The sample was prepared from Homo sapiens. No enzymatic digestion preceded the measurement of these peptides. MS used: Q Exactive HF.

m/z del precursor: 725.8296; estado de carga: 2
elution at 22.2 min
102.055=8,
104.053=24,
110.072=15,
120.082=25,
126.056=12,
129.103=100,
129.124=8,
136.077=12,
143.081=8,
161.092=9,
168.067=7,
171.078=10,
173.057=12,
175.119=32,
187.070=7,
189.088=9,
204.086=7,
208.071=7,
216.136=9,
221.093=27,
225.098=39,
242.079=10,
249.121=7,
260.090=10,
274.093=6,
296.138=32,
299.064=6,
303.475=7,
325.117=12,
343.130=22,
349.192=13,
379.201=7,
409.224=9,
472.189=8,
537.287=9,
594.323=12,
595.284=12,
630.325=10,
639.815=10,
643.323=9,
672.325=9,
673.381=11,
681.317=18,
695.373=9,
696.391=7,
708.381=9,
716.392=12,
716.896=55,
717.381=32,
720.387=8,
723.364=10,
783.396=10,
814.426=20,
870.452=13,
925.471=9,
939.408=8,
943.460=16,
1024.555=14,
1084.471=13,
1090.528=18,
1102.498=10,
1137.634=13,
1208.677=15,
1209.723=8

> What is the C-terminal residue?
Residue: alanine (A).

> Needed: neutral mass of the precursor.
Evaluating 2 × (m/z − 1.00728) gives 1449.645 Da.

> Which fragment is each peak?
221.093 y2+
349.192 y3+
814.426 y7+
943.460 y8+
1090.528 y9+
639.815 y11++
173.057 b2+
260.090 b3+
939.408 b9+
681.317 b12++
242.079 b3-H2O+
343.130 b4-H2O+
1084.471 b10-H2O+
379.201 int KSY
102.055 immonium E
104.053 immonium M
120.082 immonium F
136.077 immonium Y

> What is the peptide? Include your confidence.
GDSTFESKSYKMA
Confidence in the match: 0.99

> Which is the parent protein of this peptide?
Fibrinogen alpha chain (FGA, P02671), residues 592 to 604.

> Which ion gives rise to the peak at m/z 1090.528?
That's y9+ at m/z 1090.528, in other words the last 9 residues (FESKSYKMA), charge 1+.

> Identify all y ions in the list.
y2, y3, y7, y8, y9 and y11.

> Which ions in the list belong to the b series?
b2, b3, b9 and b12.